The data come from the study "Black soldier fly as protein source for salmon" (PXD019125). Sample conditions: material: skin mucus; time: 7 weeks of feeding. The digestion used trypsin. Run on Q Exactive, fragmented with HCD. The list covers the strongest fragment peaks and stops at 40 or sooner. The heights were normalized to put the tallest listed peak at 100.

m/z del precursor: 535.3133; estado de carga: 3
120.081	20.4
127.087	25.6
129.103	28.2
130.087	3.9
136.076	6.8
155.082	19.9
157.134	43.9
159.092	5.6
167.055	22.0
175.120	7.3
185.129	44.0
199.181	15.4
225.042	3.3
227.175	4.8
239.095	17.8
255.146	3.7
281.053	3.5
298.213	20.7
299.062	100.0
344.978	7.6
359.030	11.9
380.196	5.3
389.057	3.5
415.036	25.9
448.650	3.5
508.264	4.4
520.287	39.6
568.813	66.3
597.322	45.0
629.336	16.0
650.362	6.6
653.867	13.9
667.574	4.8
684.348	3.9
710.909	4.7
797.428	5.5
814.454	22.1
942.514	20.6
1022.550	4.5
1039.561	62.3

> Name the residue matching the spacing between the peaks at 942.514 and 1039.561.
The spacing comes out at 97.047. That corresponds to proline (P), residue mass 97.053.

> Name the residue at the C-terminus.
Arginine (R).

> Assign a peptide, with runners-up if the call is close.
{"AILLGPPGAGKGTQAPR": "confident"}

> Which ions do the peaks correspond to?
127.087 -> GP-CO internal, 155.082 -> GP internal, 157.134 -> a2, 175.120 -> y1, 185.129 -> b2, 199.181 -> IL-CO internal, 227.175 -> IL internal, 255.146 -> y2-NH3, 298.213 -> b3, 380.196 -> PPGAG internal, 520.287 -> y11²⁺, 568.813 -> y12²⁺, 597.322 -> y13²⁺, 629.336 -> y6, 653.867 -> y14²⁺, 797.428 -> y8-NH3, 814.454 -> y8, 942.514 -> y10, 1022.550 -> y11-NH3, 1039.561 -> y11

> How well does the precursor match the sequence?
Since the calculated m/z is 535.3141, the error works out to -1.6 ppm.

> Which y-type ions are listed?
y1, y6, y8, y10, y11, y12, y13 and y14.